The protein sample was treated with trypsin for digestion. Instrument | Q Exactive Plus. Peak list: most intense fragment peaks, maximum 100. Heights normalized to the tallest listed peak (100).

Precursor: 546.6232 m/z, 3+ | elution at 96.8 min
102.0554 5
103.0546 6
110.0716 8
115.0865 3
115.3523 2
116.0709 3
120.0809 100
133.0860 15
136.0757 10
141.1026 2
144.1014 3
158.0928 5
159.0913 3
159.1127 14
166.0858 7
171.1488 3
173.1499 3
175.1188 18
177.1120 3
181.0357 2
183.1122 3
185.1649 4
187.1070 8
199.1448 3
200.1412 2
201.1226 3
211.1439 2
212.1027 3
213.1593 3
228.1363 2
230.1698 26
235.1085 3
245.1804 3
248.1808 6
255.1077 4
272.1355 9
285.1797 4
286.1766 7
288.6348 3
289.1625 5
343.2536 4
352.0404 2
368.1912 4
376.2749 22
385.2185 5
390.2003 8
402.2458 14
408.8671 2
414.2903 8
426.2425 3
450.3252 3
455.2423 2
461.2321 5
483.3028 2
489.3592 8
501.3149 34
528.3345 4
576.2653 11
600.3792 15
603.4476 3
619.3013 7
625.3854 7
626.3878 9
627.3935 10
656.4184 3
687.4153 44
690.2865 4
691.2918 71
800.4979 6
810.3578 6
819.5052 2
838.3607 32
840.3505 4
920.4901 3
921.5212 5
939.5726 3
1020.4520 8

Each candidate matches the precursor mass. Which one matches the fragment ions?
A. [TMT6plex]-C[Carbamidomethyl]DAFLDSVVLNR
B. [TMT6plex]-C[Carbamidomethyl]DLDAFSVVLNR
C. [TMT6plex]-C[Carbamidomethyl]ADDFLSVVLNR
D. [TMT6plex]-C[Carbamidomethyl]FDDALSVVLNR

Option: C; peptide: [TMT6plex]-C[Carbamidomethyl]ADDFLSVVLNR.

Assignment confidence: 99%
Fragment ions: 120.0809 -> Imm-F, 158.0928 -> y1-NH3, 159.1127 -> internal SV-CO, 171.1488 -> internal VV-CO, 175.1188 -> y1, 183.1122 -> internal LS-H2O, 185.1649 -> internal VL-CO, 187.1070 -> internal SV, 199.1448 -> internal VV, 200.1412 -> internal LN-CO, 201.1226 -> internal LS, 213.1593 -> internal VL, 228.1363 -> internal LN, 230.1698 -> whole tag, 272.1355 -> y2-NH3, 286.1766 -> internal SVV, 289.1625 -> y2, 385.2185 -> y3-NH3, 390.2003 -> b1, 402.2458 -> y3, 483.3028 -> y4-H2O, 501.3149 -> y4, 576.2653 -> b3, 600.3792 -> y5, 687.4153 -> y6, 691.2918 -> b4, 800.4979 -> y7, 838.3607 -> b5